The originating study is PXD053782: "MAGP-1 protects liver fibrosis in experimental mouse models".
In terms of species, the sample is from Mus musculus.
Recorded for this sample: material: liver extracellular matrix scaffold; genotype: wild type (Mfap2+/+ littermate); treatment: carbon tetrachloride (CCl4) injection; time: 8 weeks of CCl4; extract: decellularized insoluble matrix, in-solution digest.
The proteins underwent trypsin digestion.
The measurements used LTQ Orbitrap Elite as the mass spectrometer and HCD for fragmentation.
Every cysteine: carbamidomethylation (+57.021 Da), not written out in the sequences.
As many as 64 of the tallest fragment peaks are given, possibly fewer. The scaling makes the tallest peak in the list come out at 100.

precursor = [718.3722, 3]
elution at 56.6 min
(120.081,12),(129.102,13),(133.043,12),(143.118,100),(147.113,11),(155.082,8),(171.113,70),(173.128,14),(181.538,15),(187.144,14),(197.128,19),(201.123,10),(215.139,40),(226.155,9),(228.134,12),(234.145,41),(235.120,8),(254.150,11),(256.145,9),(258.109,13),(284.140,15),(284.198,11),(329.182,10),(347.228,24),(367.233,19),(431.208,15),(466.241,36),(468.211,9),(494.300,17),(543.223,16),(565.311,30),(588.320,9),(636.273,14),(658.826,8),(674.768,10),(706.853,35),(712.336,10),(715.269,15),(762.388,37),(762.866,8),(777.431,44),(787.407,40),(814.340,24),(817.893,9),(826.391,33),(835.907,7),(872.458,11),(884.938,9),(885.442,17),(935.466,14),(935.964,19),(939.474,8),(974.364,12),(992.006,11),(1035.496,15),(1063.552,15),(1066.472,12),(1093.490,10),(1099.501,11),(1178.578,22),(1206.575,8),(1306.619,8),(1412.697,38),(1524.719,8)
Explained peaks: {"147.11": "y1+ +K", "234.15": "y2+ +S", "347.23": "y3+ +I", "494.30": "y4+ +F", "777.43": "y6+ +PW", "1063.55": "y9+ +GTQ", "1178.58": "y10+ +D", "1412.70": "y12+ +PH", "706.85": "y12++", "884.94": "y15++ +VQE", "935.47": "y16++ +T", "992.01": "y17++ +L", "171.11": "b2+ +AV", "284.20": "b3+ +L", "129.10": "y1-H2O+", "1524.72": "y13-NH3+", "762.87": "y13-NH3++", "826.39": "y14-H2O++", "367.23": "b4-H2O+", "143.12": "a2+", "173.13": "int TV-CO", "187.14": "int LT-CO", "197.13": "int LT-H2O", "201.12": "int TV", "215.14": "int LT", "228.13": "int VQ", "235.12": "int PH", "256.15": "int PW-CO", "258.11": "int QE", "284.14": "int PW", "329.18": "int TVQ", "431.21": "int PWF", "636.27": "int PHDGTQ", "120.08": "imm F", "885.44": "y15++ isotope", "935.96": "y16++ isotope"}
Call: AVLTVQEPHDGTQPWFISK
Match confidence: 0.99
Modified residues: none; Calculated monoisotopic mass: 2152.0953 Da; Precursor mass error: -0.2 ppm; Bonds covered: 11 of 18; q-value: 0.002; Protein: Myosin light chain kinase, smooth muscle (Mylk, Q6PDN3); Protein's organism: Mus musculus; Precursor neutral mass: 2152.095 Da; Stretches of unproven order: A1-V2, V5-E7, P8-H9, G11-Q13, P14-W15